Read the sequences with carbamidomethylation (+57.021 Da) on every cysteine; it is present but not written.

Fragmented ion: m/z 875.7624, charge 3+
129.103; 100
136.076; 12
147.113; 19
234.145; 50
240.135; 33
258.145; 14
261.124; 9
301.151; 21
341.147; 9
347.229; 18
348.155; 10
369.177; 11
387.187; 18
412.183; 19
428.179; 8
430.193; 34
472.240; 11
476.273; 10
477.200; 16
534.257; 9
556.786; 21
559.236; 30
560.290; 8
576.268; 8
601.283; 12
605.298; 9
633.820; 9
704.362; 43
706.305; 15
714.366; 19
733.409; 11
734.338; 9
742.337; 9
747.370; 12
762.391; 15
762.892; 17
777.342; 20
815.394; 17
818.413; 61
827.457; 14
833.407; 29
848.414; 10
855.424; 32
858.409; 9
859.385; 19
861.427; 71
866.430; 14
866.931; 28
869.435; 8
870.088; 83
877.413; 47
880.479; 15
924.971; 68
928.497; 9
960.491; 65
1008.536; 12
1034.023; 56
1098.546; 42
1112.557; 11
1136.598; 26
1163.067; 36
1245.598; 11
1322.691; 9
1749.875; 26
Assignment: [Carbamyl]-EKEEFAVPENSSVQQFKEEISK
Conf.: 99%
Other candidates: none found
Modifications: carbamylation on the N-terminus
Molecular formula: C114H177N29O42
Calculated monoisotopic mass: 2624.2606 Da
Error: +1.8 ppm
Cleavages seen: 17 of 21
From protein: Ubiquilin-1 (UBQLN1, Q9UMX0)
Position in protein: 46-67
Species: Homo sapiens
Measured neutral mass: 2624.265 Da
Assigned peaks: 129.103 (y1-H2O); 147.113 (y1); 234.145 (y2); 240.135 (internal KE-H2O); 258.145 (internal KE); 301.151 (b2); 341.147 (internal PEN); 347.229 (y3); 348.155 (internal EFA); 369.177 (internal KEE-H2O); 387.187 (internal KEE); 412.183 (b3-H2O); 428.179 (internal PENS); 430.193 (b3); 476.273 (y4); 477.200 (internal EEFA); 534.257 (internal KEEF); 559.236 (b4); 560.290 (y9-NH3²⁺); 706.305 (b5); 733.409 (y6); 762.391 (y13²⁺); 762.892 (y13²⁺ M+1); 777.342 (b6); 818.413 (y21³⁺); 859.385 (b7-NH3); 866.430 (y15-H2O²⁺); 866.931 (y15-NH3²⁺); 870.088 (p-NH3³⁺); 880.479 (y7); 924.971 (y16²⁺); 960.491 (y17²⁺); 1008.536 (y8); 1034.023 (y18²⁺); 1098.546 (y19²⁺); 1136.598 (y9); 1163.067 (y20²⁺); 1322.691 (y11); 1749.875 (y15)

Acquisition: The material is from Homo sapiens. Experimental condition: material: cells; strain: 143B.TK- and its rho0 derivative (mixed); method: SILAC labelling, Q Exactive; silac mix: rho0 cells versus parental 143B.TK- cells. The peptides result from digestion with trypsin. Dissociation method: HCD.